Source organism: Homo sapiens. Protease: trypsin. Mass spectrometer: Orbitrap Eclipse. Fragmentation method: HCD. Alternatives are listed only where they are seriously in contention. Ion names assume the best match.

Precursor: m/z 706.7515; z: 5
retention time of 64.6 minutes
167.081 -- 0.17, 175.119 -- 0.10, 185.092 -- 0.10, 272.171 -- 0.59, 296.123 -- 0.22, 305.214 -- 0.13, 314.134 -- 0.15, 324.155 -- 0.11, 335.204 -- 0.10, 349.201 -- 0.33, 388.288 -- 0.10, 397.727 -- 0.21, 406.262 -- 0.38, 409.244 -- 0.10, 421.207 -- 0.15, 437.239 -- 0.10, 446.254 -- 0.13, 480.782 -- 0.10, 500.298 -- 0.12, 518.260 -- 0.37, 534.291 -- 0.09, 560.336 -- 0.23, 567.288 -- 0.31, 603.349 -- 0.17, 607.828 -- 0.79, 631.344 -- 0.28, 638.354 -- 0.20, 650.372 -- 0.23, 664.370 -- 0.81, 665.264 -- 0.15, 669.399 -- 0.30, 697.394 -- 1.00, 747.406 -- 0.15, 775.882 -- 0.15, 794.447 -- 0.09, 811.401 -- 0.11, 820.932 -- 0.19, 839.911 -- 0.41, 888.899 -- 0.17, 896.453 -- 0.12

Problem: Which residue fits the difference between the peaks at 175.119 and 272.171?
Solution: A difference of 97.052 is observed; it matches proline (P), residue mass 97.053.

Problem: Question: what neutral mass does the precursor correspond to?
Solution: 3528.721 Da, which is the difference m/z − 1.00728 multiplied by 5.

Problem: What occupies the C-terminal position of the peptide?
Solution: R, that is, arginine.

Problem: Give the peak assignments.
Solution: 175.12: y1 | 272.17: y2 | 665.26: y5 | 888.90: y12++ | 406.26: b1 | 560.34: b3 | 697.39: b4 | 349.20: b4++ | 794.45: b5 | 397.73: b5++ | 446.25: b6++ | 607.83: b9++ | 664.37: b10++ | 820.93: b13++ | 567.29: y5-H3PO4 | 500.30: y6-H3PO4++ | 638.35: y8-H3PO4++ | 775.88: y10-H3PO4++ | 811.40: y11-H3PO4++ | 839.91: y12-H3PO4++ | 896.45: y13-H3PO4++ | 747.41: b12-H2O++ | 669.40: a4 | 167.08: int. PS-H2O | 185.09: int. PS | 296.12: int. PSE-H2O | 314.13: int. PSE | 324.16: int. PPE | 421.21: int. PPPE | 437.24: int. PPEI | 518.26: int. PPPPE | 534.29: int. PPPEI | 631.34: int. PPPPEI | 305.21: whole tag

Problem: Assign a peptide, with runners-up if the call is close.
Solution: (+304.21)-TPGHPPPPEIPSELGAC(+57.02)DFEK(+304.21)PES(+79.97)PR
Reliability: 99%

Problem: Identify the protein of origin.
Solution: Golgi-specific brefeldin A-resistance guanine nucleotide exchange factor 1 (GBF1, Q92538), residues 1751 to 1776.

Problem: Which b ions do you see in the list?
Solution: b1, b3, b4, b5, b6, b9, b10 and b13.